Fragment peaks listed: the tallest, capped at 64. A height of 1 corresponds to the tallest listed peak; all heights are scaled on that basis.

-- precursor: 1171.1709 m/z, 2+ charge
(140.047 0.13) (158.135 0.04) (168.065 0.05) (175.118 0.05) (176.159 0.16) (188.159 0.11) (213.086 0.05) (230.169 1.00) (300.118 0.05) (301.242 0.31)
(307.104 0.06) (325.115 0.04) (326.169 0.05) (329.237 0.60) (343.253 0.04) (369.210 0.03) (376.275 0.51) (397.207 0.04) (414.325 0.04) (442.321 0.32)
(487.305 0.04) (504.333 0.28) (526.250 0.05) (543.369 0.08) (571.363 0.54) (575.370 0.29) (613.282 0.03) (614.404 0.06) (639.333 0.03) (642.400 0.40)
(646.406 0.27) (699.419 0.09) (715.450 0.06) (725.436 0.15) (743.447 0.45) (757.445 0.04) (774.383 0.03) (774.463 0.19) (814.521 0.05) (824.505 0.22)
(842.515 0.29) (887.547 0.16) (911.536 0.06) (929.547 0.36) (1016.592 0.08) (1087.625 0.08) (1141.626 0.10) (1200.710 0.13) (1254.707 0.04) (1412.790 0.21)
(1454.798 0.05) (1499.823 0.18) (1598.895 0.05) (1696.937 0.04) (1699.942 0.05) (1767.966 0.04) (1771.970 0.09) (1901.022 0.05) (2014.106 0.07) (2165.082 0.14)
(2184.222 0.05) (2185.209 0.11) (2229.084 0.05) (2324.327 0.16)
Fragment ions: 376.275 = y1, 504.333 = y2, 575.370 = y3, 646.406 = y4, 774.463 = y5, 887.547 = y6, 1016.592 = y7, 1087.625 = y8, 1200.710 = y9, 1412.790 = y11, 1499.823 = y12, 1598.895 = y13, 1699.942 = y14, 329.237 = b1, 442.321 = b2, 571.363 = b3, 642.400 = b4, 743.447 = b5, 842.515 = b6, 929.547 = b7, 1141.626 = b9, 1254.707 = b10, 1454.798 = b12, 487.305 = y2-NH3, 757.445 = y5-NH3, 725.436 = b5-H2O, 824.505 = b6-H2O, 911.536 = b7-H2O, 301.242 = a1, 414.325 = a2, 543.369 = a3, 614.404 = a4, 715.450 = a5, 814.521 = a6, 213.086 = PD internal, 300.118 = SPD internal, 326.169 = PDL internal, 397.207 = PDLA internal, 526.250 = PDLAE internal, 639.333 = PDLAEL internal, 230.169 = cleaved tag
Candidate peptides:
* [TMT6plex]-VLEATVSPDLAELQAAQK[TMT6plex] | near certain, 99%
Modified residues: a TMT 6/10/11-plex tag on the N-terminus and a TMT 6/10/11-plex tag on K18
Chemical formula: C98[13C]8H179N23[15N]2O33
Precursor error: -1.4 ppm
Share of listed intensity explained: 83%
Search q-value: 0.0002
Protein's organism: Nematostella vectensis
Observed mass: 2340.327 Da

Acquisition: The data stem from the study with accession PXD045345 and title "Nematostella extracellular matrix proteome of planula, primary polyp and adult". The sample analysed here came from Nematostella vectensis. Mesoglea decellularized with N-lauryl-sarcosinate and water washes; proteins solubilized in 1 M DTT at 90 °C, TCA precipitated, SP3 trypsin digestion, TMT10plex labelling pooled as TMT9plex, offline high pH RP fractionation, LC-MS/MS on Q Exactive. Experimental condition: material: decellularized mesoglea (extracellular matrix). Cleaved with trypsin. Measured on Q Exactive.